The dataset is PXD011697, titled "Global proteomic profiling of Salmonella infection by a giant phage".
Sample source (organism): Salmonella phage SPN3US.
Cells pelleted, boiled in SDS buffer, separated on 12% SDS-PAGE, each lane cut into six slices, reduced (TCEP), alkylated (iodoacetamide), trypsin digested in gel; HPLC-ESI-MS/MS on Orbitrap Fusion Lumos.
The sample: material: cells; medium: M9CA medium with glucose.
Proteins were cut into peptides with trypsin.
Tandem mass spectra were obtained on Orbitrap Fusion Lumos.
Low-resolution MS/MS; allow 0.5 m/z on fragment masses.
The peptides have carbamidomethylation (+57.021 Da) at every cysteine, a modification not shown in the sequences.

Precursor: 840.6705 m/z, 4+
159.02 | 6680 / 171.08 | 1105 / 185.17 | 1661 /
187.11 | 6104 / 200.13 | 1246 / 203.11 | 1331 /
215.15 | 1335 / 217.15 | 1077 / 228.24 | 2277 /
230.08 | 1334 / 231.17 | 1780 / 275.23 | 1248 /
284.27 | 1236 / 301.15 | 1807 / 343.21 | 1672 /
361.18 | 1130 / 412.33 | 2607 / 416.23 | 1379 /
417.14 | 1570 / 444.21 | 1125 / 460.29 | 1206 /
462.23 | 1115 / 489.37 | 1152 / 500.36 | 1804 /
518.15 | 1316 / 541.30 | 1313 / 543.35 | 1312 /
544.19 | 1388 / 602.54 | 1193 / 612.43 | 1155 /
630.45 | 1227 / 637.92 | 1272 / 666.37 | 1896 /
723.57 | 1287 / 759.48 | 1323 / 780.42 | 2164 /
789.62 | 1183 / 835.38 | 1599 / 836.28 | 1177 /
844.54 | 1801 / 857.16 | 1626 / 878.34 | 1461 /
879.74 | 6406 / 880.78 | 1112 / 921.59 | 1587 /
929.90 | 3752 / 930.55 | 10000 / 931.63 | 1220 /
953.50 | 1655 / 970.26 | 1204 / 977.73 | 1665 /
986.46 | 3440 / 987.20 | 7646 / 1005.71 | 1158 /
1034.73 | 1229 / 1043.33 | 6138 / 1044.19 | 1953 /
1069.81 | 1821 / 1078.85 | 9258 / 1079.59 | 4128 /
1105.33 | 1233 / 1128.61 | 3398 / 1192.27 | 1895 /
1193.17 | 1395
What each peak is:
159.02: a(2)
187.11: b(2)
275.23: y(2)
301.15: b(3)
412.33: y(3)
416.23: b(4)
541.30: y(4)
612.43: y(5)
666.37: y(11)^2
759.48: y(6)
780.42: y(13)^2
844.54: y(14)^2
879.74: y(15)^2
929.90: y(25)^3
930.55: y(16)^2
953.50: y(8)
987.20: y(17)^2
1043.33: y(18)^2
1078.85: y(19)^2
1128.61: y(20)^2
Ranked matches:
- DANDTGSTDVQVALLTAQIN(+0.98)HLQGHFAEHKK (medium, 65%)
- DAN(+0.98)DTGSTDVQVALLTAQINHLQGHFAEHKK (very low, 10%)
- DANDTGSTDVQVALLTAQINHLQ(+0.98)GHFAEHKK (very low, 10%)
- DANDTGSTDVQVALLTAQ(+0.98)INHLQGHFAEHKK (very low, 5%)
The peaks do not settle the modification site.
Observed mass: 3358.653 Da